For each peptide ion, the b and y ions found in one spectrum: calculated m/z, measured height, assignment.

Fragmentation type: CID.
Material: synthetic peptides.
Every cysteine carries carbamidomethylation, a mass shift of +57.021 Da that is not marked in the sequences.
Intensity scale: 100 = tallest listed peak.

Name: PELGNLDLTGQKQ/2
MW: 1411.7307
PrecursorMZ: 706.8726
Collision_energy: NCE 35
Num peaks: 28
227.1026 28 b_2
275.1714 24 y_2
340.1867 25 b_3
395.2087 1 y_7++
397.2082 9 b_4
403.2299 5 y_3
460.2514 44 y_4
508.7722 2 y_9++
511.2511 19 b_5
537.2829 2 y_10++
561.2991 77 y_5
593.8250 18 y_11++
624.3351 60 b_6
633.8381 31 b_12++
658.3463 12 y_12++
674.3832 86 y_6
739.3621 70 b_7
789.4101 89 y_7
852.4462 29 b_8
902.4942 39 y_8
953.4938 30 b_9
1010.5153 10 b_10
1016.5371 27 y_9
1073.5586 92 y_10
1138.5739 55 b_11
1186.6426 100 y_11
1266.6688 59 b_12
1315.6852 8 y_12

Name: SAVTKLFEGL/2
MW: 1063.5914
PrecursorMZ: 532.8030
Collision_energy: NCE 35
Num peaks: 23
159.0764 7 b_2
189.1234 15 y_2
244.1474 1 b_5++
258.1448 17 b_3
300.6894 10 b_6++
318.1660 14 y_3
359.1925 14 b_4
374.2236 2 b_7++
404.2342 2 y_7++
438.7449 4 b_8++
453.7684 90 y_8++
465.2344 18 y_4
467.2556 26 b_9++
487.2875 20 b_5
489.2870 29 y_9++
578.3184 19 y_5
600.3715 17 b_6
706.4134 29 y_6
747.4399 39 b_7
807.4611 100 y_7
876.4825 49 b_8
906.5295 56 y_8
933.5040 14 b_9

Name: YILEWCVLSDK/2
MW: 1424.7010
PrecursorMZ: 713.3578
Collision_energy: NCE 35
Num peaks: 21
262.1397 4 y_2
277.1547 22 b_2
349.1718 25 y_3
390.2387 10 b_3
454.2207 2 y_7++
462.2558 13 y_4
519.2813 15 b_4
561.3243 8 y_5
575.2841 22 y_9++
631.8261 6 y_10++
705.3607 11 b_5
721.3549 25 y_6
865.3913 6 b_6
907.4342 62 y_7
964.4597 12 b_7
1036.4768 46 y_8
1077.5438 28 b_8
1149.5609 100 y_9
1164.5758 5 b_9
1262.6449 1 y_10
1279.6028 3 b_10

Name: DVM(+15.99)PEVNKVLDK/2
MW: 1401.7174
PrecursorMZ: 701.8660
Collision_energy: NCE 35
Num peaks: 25
215.1026 1 b_2
262.1397 4 y_2
362.1380 22 b_3
375.2238 6 y_3
459.1908 2 b_4
472.7742 4 y_8++
474.2922 7 y_4
514.7577 2 b_9++
521.3006 13 y_9++
571.2997 6 b_10++
588.2334 5 b_5
594.8183 78 y_10++
602.3872 3 y_5
628.8132 4 b_11++
644.3525 23 y_11++
687.3018 11 b_6
716.4301 9 y_6
815.4985 5 y_7
929.4397 3 b_8
944.5411 3 y_8
1028.5081 3 b_9
1041.5939 100 y_9
1141.5922 5 b_10
1188.6293 2 y_10
1256.6191 3 b_11

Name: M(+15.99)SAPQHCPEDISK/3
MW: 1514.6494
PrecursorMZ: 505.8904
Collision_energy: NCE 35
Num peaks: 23
234.1448 2 y_2
235.0747 10 b_2
306.1118 7 b_3
334.6447 3 b_6++
344.6792 3 y_6++
347.2289 9 y_3
414.6600 6 b_7++
424.6945 9 y_7++
462.2558 4 y_4
463.1864 3 b_8++
493.2240 7 y_8++
531.2231 1 b_5
557.2533 2 y_9++
585.2211 4 b_10++
591.2985 1 y_5
605.7797 100 y_10++
641.2982 19 y_11++
641.7632 15 b_11++
668.2820 2 b_6
684.8143 18 y_12++
688.3512 24 y_6
848.3818 5 y_7
985.4407 2 y_8

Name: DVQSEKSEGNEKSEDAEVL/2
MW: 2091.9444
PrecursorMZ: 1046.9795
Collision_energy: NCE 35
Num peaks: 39
343.1612 8 b_3
430.1932 7 b_4
431.2500 3 y_4
559.2358 10 b_5
595.7804 2 y_11++
660.3017 13 y_12++
666.3073 2 b_12++
675.3196 1 y_6
687.3308 6 b_6
709.8234 3 b_13++
762.3516 5 y_7
767.8652 7 y_14++
774.3629 33 b_7
831.8581 81 b_15++
832.3865 36 y_15++
867.3766 20 b_16++
875.9025 18 y_16++
890.4465 24 y_8
903.4054 43 b_8
931.8979 71 b_17++
939.9318 11 y_17++
960.4269 18 b_9
981.4322 100 b_18++
989.4660 66 y_18++
1019.4891 10 y_9
1074.4698 14 b_10
1133.5321 4 y_10
1190.5536 33 y_11
1203.5125 32 b_11
1319.5962 9 y_12
1331.6074 41 b_12
1406.6282 38 y_13
1418.6394 6 b_13
1534.7231 18 y_14
1547.6820 14 b_14
1662.7090 13 b_15
1663.7657 8 y_15
1733.7461 5 b_16
1750.7977 7 y_16

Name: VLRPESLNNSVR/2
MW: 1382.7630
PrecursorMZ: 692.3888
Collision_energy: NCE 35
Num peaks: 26
213.1598 2 b_2
274.1874 2 y_2
341.6978 4 b_6++
351.6983 1 y_6++
361.2194 2 y_3
369.2609 25 b_3
455.2613 2 b_8++
466.3136 2 b_4
475.2623 3 y_4
508.2620 8 y_9++
512.2827 3 b_9++
555.7988 5 b_10++
586.3126 8 y_10++
589.3052 4 y_5
595.3562 21 b_5
605.3329 3 b_11++
642.8546 4 y_11++
702.3893 5 y_6
789.4213 33 y_7
795.4723 6 b_7
909.5153 8 b_8
918.4639 3 y_8
1015.5167 100 y_9
1023.5582 6 b_9
1110.5902 8 b_10
1209.6586 15 b_11

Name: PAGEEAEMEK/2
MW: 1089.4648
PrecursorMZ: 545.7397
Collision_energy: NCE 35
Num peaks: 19
169.0972 11 b_2
226.1186 5 b_3
276.1554 6 y_2
355.1612 15 b_4
368.6627 2 y_6++
407.1959 18 y_3
433.1840 1 y_7++
484.2038 8 b_5
497.2133 3 y_9++
536.2385 47 y_4
555.2409 4 b_6
607.2756 18 y_5
684.2835 8 b_7
736.3182 27 y_6
815.3240 5 b_8
865.3608 7 y_7
922.3823 100 y_8
944.3666 10 b_9
993.4194 41 y_9

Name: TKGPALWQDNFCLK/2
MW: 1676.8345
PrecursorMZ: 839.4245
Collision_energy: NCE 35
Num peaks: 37
260.1969 3 y_2
287.1714 4 b_3
377.7159 3 b_7++
384.2242 3 b_4
420.2275 10 y_3
441.7452 4 b_8++
455.2613 3 b_5
462.7158 3 y_7++
499.2587 3 b_9++
555.7555 4 y_8++
556.2802 1 b_10++
567.2960 15 y_4
568.3453 31 b_6
612.2975 4 y_9++
629.8144 7 b_11++
647.8161 6 y_10++
681.3389 52 y_5
696.3425 19 y_11++
709.8297 6 b_12++
724.8532 52 y_12++
754.4246 31 b_7
766.3718 10 b_13++
788.9007 25 y_13++
796.3658 49 y_6
882.4832 6 b_8
924.4244 54 y_7
997.5101 34 b_9
1110.5037 100 y_8
1111.5531 55 b_10
1223.5878 24 y_9
1258.6215 10 b_11
1294.6249 4 y_10
1391.6776 13 y_11
1418.6521 4 b_12
1448.6991 63 y_12
1531.7362 10 b_13
1576.7941 1 y_13

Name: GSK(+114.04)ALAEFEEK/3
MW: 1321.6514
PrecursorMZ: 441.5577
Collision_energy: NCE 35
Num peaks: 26
145.0608 2 b_2
147.1128 5 y_1
229.6215 2 b_4++
276.1554 28 y_2
286.1635 50 b_5++
321.6821 47 b_6++
341.1581 18 y_5++
376.6767 87 y_6++
386.2034 40 b_7++
387.1987 18 b_3
405.1980 18 y_3
433.2187 15 y_7++
458.2358 20 b_4
459.7376 11 b_8++
468.7373 8 y_8++
524.2589 9 b_9++
552.2664 94 y_4
571.3198 48 b_5
588.7802 8 b_10++
589.8062 30 y_9++
633.3223 3 y_10++
642.3569 28 b_6
681.3090 100 y_5
752.3461 66 y_6
771.3995 6 b_7
865.4302 2 y_7

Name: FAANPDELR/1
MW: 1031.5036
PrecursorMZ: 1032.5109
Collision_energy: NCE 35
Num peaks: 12
288.2030 10 y_2
404.1928 6 b_4
417.2456 100 y_3
501.2456 1 b_5
532.2725 4 y_4
616.2725 6 b_6
629.3253 43 y_5
743.3682 18 y_6
745.3151 9 b_7
814.4053 28 y_7
858.3992 15 b_8
885.4424 10 y_8

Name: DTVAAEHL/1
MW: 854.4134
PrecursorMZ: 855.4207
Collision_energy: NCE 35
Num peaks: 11
269.1608 19 y_2
316.1503 1 b_3
387.1874 5 b_4
398.2034 10 y_3
458.2245 2 b_5
469.2405 12 y_4
540.2776 19 y_5
587.2672 13 b_6
639.3461 8 y_6
724.3260 100 b_7
740.3937 27 y_7

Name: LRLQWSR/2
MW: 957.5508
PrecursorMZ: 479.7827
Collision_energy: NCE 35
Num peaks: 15
175.1190 36 y_1
262.1510 9 y_2
270.1924 18 b_2
288.6481 14 y_4++
345.1901 2 y_5++
349.2108 6 b_5++
383.2765 100 b_3
392.7269 3 b_6++
423.2407 14 y_6++
448.2303 30 y_3
511.3351 24 b_4
576.2889 56 y_4
689.3729 75 y_5
697.4144 22 b_5
784.4464 32 b_6

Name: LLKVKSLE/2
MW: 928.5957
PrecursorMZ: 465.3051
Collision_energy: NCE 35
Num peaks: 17
148.0604 7 y_1
227.1754 20 b_2
261.1445 4 y_2
335.2365 2 b_6++
348.1765 3 y_3
352.2211 72 y_6++
355.2704 5 b_3
391.7786 10 b_7++
408.7631 35 y_7++
454.3388 15 b_4
476.2715 15 y_4
575.3399 53 y_5
582.4337 7 b_5
669.4658 7 b_6
703.4349 100 y_6
782.5499 11 b_7
816.5189 8 y_7